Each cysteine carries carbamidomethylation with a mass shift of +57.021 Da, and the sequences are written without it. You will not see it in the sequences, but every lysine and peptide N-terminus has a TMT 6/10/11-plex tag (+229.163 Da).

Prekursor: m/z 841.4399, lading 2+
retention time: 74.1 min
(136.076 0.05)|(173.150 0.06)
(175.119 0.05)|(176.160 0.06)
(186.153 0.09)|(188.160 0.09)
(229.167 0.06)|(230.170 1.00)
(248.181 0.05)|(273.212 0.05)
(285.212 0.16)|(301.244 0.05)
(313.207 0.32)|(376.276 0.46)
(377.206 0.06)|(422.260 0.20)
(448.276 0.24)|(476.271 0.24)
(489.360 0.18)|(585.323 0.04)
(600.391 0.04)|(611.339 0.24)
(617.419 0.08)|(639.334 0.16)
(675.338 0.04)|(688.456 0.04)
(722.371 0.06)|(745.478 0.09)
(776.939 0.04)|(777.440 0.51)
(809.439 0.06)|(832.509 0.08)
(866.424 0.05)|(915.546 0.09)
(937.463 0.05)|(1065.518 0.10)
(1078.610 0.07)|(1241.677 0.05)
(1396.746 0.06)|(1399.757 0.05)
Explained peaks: 376.276 [y1]; 489.360 [y2]; 617.419 [y3]; 688.456 [y4]; 745.478 [y5]; 832.509 [y6]; 377.206 [b1]; 600.391 [y3-NH3]; 915.546 [y7-CH4SO]; 1078.610 [y8-CH4SO]; 1241.677 [y9-CH4SO]; 476.271 [b2-CH4SO]; 639.334 [b3-CH4SO]; 675.338 [a3]; 809.439 [precursor-CH4SO++]; 136.076 [imm. Y]; 230.170 [intact tag]
Top candidate: M[+15.9949]YYM[+15.9949]SGAQIK
Posterior probability: 0.99
Formula: C69[13C]8H122N14[15N]2O21S2
Calculated mass: 1680.8621 Da
Error: +1.9 ppm
Neutral mass: 1680.865 Da
Residues the ladder does not order: Y2-M4

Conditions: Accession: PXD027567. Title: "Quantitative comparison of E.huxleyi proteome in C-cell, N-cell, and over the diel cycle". The sample was taken from Emiliania huxleyi. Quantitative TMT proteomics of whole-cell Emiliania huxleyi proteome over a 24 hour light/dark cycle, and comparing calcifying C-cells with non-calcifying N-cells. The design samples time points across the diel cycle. Digestion: trypsin. For these measurements the instrument was Q Exactive HF and fragmentation was done by HCD.